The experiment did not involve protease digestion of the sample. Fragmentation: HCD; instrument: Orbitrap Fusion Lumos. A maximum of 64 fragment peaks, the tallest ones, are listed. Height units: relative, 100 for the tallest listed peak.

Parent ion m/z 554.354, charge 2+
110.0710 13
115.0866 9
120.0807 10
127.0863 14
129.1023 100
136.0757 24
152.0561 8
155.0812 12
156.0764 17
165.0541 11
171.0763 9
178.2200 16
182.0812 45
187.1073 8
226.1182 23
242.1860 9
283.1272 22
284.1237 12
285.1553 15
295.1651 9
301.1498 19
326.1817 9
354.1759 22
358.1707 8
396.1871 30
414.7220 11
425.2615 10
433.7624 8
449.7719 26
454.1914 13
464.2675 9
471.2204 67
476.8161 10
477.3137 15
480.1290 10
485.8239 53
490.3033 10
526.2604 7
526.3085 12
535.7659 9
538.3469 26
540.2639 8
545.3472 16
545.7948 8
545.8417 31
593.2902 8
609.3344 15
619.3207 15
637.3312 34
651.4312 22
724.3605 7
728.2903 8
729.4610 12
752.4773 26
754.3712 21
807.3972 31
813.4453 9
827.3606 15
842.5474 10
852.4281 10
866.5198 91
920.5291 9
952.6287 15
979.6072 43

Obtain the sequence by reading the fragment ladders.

Precursor m/z 554.354 at 2+ works out to 1106.693 Da neutral mass.

y series (read from the C-terminus; start 19.018, water plus a proton):
y1 156.0764: +137.0586 = H
y3 425.2615: +269.1851 = a mass that would fit L/I + R
y4 538.3469: +113.0854 = L/I
y5 651.4312: +113.0843 = L/I
y6 752.4773: +101.0461 = T
y7 866.5198: +114.0425 = N
y8 979.6072: +113.0874 = L/I
Interval from the last y ion to the full peptide (MH+): 128.09 = K

The b series is read from the N-terminus and starts from a proton (1.007):
b2 242.1860: +241.1787 = a mass that would fit K + L/I
b 952.6287: +710.4427 = a gap, left open
(MH+ - H2O) less the final b ion: 137.06 = H

Together the steps give KLNTLL[gap 269.1851]H, with each open stretch written as its mass. L = Leu or Ile.

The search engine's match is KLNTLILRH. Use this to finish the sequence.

269.1851: LR, 269.185 by calculation
Calculated mass 1106.692 Da; observed 1106.693 Da.

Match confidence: 0.99
Matched peaks: 866.5198 = y(7), 979.6072 = y(8), 545.8417 = p-NH3^2+, 538.3469 = y(4), 752.4773 = y(6), 651.4312 = y(5), 156.0764 = y(1), 545.3472 = p-H2O^2+, 952.6287 = b(8), 110.0710 = Imm-H, 425.2615 = y(3), 476.8161 = b(8)^2+, 490.3033 = y(8)^2+, 242.1860 = b(2), 433.7624 = y(7)^2+